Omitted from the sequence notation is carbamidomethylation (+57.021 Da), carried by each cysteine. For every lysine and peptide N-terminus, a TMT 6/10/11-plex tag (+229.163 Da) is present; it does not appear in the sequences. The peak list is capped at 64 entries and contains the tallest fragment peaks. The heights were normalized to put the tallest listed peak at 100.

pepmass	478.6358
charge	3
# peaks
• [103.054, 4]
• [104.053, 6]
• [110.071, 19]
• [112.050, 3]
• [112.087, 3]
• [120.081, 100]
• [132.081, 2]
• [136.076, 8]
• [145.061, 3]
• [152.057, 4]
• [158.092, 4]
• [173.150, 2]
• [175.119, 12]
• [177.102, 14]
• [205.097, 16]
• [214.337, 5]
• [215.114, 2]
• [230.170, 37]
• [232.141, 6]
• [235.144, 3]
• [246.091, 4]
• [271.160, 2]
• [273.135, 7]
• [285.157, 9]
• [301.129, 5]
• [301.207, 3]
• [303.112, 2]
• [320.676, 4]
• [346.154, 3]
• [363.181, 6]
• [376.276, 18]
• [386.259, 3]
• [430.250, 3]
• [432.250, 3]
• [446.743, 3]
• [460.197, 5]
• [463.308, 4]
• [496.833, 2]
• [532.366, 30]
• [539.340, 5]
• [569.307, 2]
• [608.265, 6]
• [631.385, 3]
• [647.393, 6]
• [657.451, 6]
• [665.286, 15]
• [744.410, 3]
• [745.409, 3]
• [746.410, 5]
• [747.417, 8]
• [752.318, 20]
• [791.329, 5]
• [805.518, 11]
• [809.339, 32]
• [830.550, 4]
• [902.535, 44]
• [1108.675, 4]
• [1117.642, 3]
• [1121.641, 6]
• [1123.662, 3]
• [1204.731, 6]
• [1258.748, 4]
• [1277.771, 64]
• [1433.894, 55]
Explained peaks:
| m/z | ion |
|---|---|
| 376.276 | y1 +K |
| 532.366 | y3 +GV |
| 647.393 | y4 +D |
| 301.207 | b1 +A |
| 430.250 | b2 +E |
| 902.535 | b4 +KD |
| 1433.894 | precursor |
| 230.170 | intact tag |
Proposed sequence: AEKDGVK
Confidence in the match: highly likely
Other candidates: none
Modifications: only the fixed ones; Elemental formula: C55[13C]12H115N12[15N]3O18; Calculated monoisotopic mass: 1432.8858 Da; Error: -0.2 ppm; Intensity explained: 28%; Organism: Homo sapiens; Residues whose order the peaks leave open: G5-V6

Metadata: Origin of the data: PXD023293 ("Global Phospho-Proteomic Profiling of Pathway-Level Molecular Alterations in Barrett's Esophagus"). The sample was taken from Homo sapiens. Sample conditions: material: esophageal biopsy; multiplexed: Barrett's esophagus, paired adjacent normal and non-Barrett's control biopsies. Digestion enzyme: trypsin. The instrument in this experiment was Q Exactive HF-X. Where isotope peaks gave a fragment's charge, it was converted to its singly charged m/z.